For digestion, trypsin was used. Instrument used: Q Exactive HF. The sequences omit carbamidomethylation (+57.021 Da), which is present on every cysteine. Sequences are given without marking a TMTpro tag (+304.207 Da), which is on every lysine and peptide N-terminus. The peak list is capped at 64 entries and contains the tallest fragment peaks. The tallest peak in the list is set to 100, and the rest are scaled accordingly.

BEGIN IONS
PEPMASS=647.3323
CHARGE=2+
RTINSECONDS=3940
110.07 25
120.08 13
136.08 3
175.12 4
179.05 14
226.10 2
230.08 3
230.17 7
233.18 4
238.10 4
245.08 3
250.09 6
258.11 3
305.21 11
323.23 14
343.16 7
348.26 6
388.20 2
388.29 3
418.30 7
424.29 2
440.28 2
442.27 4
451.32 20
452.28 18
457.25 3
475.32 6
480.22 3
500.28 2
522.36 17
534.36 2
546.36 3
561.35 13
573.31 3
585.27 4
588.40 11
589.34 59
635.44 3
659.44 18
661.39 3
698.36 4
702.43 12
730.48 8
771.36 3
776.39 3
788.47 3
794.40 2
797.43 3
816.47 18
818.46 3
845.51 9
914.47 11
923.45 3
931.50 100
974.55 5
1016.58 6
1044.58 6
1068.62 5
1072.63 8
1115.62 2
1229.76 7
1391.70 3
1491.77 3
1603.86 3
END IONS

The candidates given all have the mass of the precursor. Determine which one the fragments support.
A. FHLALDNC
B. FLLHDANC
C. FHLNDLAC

Option C. Matching the b and y ions to the spectrum gives 5 for A, 3 for B and 9 for C.

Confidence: 99%
Annotation: 179.05 y1, 250.09 y2, 452.28 b1, 589.34 b2, 702.43 b3, 816.47 b4, 931.50 b5, 1044.58 b6, 1115.62 b7, 914.47 b5-NH3, 457.25 b5-H2O++, 424.29 a1, 561.35 a2, 788.47 a4, 1016.58 a6, 230.08 internal ND, 343.16 internal LND, 480.22 internal HLND, 110.07 immonium H, 120.08 immonium F, 305.21 intact tag